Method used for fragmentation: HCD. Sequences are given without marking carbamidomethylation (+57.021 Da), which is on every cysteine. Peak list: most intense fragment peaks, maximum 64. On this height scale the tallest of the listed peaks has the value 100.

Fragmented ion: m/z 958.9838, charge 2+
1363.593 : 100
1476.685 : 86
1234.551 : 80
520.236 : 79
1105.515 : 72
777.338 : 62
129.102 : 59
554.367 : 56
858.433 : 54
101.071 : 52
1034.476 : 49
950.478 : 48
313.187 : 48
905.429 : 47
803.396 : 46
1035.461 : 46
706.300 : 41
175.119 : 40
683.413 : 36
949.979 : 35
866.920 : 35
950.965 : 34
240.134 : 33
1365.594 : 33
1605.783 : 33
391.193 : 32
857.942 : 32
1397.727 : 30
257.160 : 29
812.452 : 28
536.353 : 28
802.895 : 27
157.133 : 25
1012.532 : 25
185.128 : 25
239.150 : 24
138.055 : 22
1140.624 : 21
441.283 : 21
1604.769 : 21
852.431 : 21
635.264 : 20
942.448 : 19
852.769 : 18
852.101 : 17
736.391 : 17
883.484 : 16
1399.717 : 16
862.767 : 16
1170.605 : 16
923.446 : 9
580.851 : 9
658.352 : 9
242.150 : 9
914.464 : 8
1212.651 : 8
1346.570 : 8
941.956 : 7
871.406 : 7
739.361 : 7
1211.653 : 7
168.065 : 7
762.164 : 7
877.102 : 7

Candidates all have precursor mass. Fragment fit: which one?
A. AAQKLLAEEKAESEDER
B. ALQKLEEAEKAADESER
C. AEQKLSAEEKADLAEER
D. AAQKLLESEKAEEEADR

Select B (ALQKLEEAEKAADESER).

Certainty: 0.99
Fragment annotation:
ion	m/z
imm Q	101.071
a2	157.133
y1	175.119
b2	185.128
int. LQ	242.150
int. QK	257.160
b3	313.187
y3	391.193
b4	441.283
y4	520.236
b5-H2O	536.353
b5	554.367
y5	635.264
b6	683.413
y6	706.300
y7	777.338
y14^2	802.895
y14^2 13C	803.396
b7	812.452
y15^2	866.920
b8	883.484
y8	905.429
y16-H2O^2	914.464
p-H2O^2	949.979
p-NH3^2	950.478
b9	1012.532
y9	1034.476
y10	1105.515
b10	1140.624
b11	1211.653
b11 13C	1212.651
y11	1234.551
y12-NH3	1346.570
y12	1363.593
b13	1397.727
y13	1476.685
y14	1604.769
y14 13C	1605.783